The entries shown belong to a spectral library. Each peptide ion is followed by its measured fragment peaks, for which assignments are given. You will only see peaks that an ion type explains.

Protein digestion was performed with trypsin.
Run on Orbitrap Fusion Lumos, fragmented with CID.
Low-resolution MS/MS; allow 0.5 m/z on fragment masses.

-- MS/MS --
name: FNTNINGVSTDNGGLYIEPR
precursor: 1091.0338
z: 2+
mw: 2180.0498
514.33  116 [y4] / 590.37  104 [b5] / 677.36  350 [y5] / 678.47  152 [y5 isotope] / 744.49  92 [b7-NH3] /
843.44  254 [b8-NH3] / 860.51  171 [b8] / 1018.50  194 [y9] / 1019.57  102 [y9 isotope] / 1133.59  93 [y10] /
1234.46  185 [y11] / 1321.57  999 [y12] / 1322.59  699 [y12 isotope] / 1477.78  202 [y14] / 1478.59  89 [y14 isotope] /
1486.70  107 [b15-H2O] / 1574.75  140 [y15-NH3] / 1591.75  399 [y15] / 1592.71  280 [y15 isotope] / 1704.88  112 [y16] /
1892.92  107 [b18-NH3]
Probability correct: 99%

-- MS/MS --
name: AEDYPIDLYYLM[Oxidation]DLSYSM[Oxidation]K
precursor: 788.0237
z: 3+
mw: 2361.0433
316.14  260 [b3] / 381.27  535 [y3] / 544.27  267 [y4] / 631.19  999 [y5] / 632.31  330 [y5 isotope] /
642.28  846 [y10++] / 689.26  295 [b6] / 804.40  295 [b7] / 837.70  316 [y13++] / 910.09  268 [b15++] /
917.40  440 [b8] / 982.43  359 [b16-H2O++] / 1006.54  348 [y8] / 1080.57  401 [b9] / 1081.56  457 [y17++] /
1243.56  435 [b10]
Probability correct: 99%

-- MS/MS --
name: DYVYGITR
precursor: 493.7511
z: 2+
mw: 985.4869
251.12  326 [a2] / 276.05  63 [y2] / 279.07  254 [b2] / 360.06  63 [b3-H2O] / 378.16  509 [b3] /
446.27  207 [y4] / 484.95  999 [precursor-H2O++] / 541.21  151 [b4] / 609.35  793 [y5] / 610.31  321 [y5 isotope] /
708.43  349 [y6] / 709.42  180 [y6 isotope] / 711.38  113 [b6]
Probability correct: 90%

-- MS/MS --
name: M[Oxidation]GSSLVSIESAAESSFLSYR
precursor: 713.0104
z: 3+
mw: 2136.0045
338.12  501 [y2] / 425.32  999 [y3] / 426.31  363 [y3 isotope] / 538.30  252 [y4] / 575.36  319 [b12++] /
609.24  559 [y11++] / 640.05  294 [b13++] / 685.40  914 [y5] / 686.51  182 [y5 isotope] / 772.37  318 [y6] /
791.38  324 [b8] / 859.39  346 [y7] / 920.35  198 [b9] / 988.31  207 [y8]
Probability correct: 99%